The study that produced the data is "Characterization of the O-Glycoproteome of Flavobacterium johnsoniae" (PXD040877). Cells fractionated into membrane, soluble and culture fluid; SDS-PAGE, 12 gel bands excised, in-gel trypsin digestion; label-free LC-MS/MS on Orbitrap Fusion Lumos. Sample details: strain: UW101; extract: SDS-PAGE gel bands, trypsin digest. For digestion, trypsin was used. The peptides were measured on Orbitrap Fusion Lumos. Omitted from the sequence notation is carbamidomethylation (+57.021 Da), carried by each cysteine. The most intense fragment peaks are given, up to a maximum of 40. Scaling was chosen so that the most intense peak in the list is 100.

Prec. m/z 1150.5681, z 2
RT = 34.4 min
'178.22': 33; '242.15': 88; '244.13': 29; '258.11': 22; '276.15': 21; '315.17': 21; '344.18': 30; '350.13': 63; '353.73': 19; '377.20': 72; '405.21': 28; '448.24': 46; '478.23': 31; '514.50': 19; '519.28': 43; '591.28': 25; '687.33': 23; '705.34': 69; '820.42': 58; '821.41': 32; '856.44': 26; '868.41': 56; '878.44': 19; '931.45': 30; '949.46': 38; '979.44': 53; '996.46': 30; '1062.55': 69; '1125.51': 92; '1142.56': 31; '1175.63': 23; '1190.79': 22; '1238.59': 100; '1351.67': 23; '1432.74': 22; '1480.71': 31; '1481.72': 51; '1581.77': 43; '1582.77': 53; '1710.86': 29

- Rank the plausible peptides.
  AGIYADKTEIIEQYGEAATEK, probability 0.99

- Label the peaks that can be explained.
  b3 (242.15), DK internal (244.13), EQ internal (258.11), y2 (276.15), ADK internal (315.17), TEI internal (344.18), YAD internal (350.13), y3 (377.20), b4 (405.21), y4 (448.24), YADK internal (478.23), y5 (519.28), b6 (591.28), y7-H2O (687.33), y7 (705.34), b8 (820.42), y8 (868.41), b9-H2O (931.45), b9 (949.46), y9-NH3 (979.44), y9 (996.46), b10 (1062.55), y10 (1125.51), b11 (1175.63), y11 (1238.59), y12 (1351.67), b13 (1432.74), y13 (1480.71), y13 13C (1481.72), y14 (1581.77), y14 13C (1582.77)